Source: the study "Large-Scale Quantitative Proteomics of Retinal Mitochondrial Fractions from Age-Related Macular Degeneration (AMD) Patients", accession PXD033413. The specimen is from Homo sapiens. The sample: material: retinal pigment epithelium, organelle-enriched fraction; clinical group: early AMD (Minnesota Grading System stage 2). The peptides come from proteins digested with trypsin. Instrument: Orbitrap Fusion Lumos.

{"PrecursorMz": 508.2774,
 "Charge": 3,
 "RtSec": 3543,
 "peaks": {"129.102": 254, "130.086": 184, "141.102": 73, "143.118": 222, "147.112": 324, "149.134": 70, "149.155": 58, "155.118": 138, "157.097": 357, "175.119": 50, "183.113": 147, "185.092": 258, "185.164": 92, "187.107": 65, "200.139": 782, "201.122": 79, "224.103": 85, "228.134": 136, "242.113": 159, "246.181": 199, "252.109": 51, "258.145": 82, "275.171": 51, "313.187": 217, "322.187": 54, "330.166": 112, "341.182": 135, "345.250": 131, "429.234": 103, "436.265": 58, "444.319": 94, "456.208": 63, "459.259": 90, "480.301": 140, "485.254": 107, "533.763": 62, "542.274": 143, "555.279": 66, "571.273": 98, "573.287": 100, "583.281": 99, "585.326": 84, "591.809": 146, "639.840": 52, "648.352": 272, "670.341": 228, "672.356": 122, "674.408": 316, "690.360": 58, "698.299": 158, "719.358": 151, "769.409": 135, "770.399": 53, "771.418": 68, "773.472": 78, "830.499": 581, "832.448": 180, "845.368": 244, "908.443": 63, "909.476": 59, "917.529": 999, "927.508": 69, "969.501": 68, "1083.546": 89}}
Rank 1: NILVNHLDESLQK
Estimated confidence: very strong, 99%
Molecular formula: C66H111N19O22; Precursor mass error: -3.1 ppm; Taxon: Homo sapiens; Precursor neutral mass: 1521.810 Da; Termini: one end was not made by the enzyme; Order not fixed by the main ion series: N1-I2, D8-L11
Annotation: y1-H2O 129.10, y1-NH3 130.09, y1 147.11, a2 200.14, b2 228.13, y2-NH3 258.15, y2 275.17, int(ESL) 330.17, y8(2+) 485.25, y9-NH3(2+) 533.76, y9(2+) 542.27, y10(2+) 591.81, y11-NH3(2+) 639.84, y11(2+) 648.35, y6 719.36, y7 832.45, y8 969.50, y9 1083.55